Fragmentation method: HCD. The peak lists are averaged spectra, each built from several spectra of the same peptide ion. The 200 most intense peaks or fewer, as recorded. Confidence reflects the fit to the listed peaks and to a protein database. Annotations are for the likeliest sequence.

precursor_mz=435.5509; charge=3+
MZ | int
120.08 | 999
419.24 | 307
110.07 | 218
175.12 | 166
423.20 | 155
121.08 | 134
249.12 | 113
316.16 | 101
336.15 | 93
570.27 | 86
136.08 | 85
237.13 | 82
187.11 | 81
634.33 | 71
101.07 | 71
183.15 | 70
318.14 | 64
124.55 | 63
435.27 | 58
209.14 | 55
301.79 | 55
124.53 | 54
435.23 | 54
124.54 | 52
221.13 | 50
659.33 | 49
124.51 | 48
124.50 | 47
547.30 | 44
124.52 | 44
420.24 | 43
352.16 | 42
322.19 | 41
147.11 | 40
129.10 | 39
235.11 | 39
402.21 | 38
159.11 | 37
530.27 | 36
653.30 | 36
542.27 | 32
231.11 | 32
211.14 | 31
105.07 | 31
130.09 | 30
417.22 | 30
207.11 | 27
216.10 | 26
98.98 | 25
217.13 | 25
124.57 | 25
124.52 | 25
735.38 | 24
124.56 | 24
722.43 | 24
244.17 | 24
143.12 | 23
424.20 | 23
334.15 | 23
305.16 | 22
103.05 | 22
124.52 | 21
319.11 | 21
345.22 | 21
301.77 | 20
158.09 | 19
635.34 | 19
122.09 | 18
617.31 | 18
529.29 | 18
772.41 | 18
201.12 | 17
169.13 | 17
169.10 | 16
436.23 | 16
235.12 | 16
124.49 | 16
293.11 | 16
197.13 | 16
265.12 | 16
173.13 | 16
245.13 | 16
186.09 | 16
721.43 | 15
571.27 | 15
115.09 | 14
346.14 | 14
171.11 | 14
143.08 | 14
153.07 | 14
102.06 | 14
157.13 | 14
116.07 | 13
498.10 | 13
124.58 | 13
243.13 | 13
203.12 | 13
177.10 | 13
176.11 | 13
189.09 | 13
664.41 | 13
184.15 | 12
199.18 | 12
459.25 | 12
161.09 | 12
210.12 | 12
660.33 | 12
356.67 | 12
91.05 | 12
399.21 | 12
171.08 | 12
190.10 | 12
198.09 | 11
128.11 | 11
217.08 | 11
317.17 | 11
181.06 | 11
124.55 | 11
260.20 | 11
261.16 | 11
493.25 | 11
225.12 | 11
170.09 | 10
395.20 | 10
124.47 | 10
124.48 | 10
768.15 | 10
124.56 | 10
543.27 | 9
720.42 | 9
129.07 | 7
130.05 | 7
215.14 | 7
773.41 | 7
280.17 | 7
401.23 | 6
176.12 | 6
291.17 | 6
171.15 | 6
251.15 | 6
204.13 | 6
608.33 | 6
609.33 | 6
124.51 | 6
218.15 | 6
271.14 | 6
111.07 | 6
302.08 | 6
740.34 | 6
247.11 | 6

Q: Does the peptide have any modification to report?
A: No, nothing to report.

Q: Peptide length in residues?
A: The peptide has 11 residues.

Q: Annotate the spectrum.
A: [(175.12, "y(1)"), (322.19, "y(2)"), (419.24, "y(3)"), (210.12, "y(3)++"), (547.30, "y(4)"), (634.33, "y(5)"), (735.38, "y(6)"), (237.13, "b(2)"), (352.16, "b(3)"), (423.20, "b(4)"), (570.27, "b(5)"), (158.09, "y(1)-NH3"), (305.16, "y(2)-NH3"), (401.23, "y(3)-H2O"), (402.21, "y(3)-NH3"), (529.29, "y(4)-H2O"), (530.27, "y(4)-NH3"), (617.31, "y(5)-NH3"), (334.15, "b(3)-H2O"), (653.30, "b(6)-H2O"), (740.34, "b(7)-H2O"), (209.14, "a(2)"), (395.20, "a(4)"), (542.27, "a(5)"), (161.09, "internal TS-CO"), (171.08, "internal TS-H2O"), (189.09, "internal TS"), (198.09, "internal SQ-H2O"), (216.10, "internal SQ"), (217.13, "internal PF-CO"), (221.13, "internal FT-CO"), (231.11, "internal FT-H2O"), (245.13, "internal PF"), (249.12, "internal FT"), (318.14, "internal FTS-H2O"), (336.15, "internal FTS"), (101.07, "imm. Q"), (110.07, "imm. H"), (120.08, "imm. F"), (111.07, "imm. H isotope"), (121.08, "imm. F isotope"), (122.09, "imm. F 2nd isotope"), (176.12, "y(1) isotope"), (420.24, "y(3) isotope"), (424.20, "b(4) isotope"), (543.27, "a(5) isotope"), (571.27, "b(5) isotope"), (635.34, "y(5) isotope")]

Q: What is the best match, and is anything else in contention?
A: HVDAFTSQPFR
Estimated probability: 99%
Runners-up: none

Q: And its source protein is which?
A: Uncharacterized isomerase YddE (yddE, P37757), residues 7 to 17.

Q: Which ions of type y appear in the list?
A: y1, y2, y3, y4, y5 and y6.

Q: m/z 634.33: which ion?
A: The ion y(5) gives the peak at m/z 634.33; it corresponds to the last 5 residues (SQPFR), charge 1+.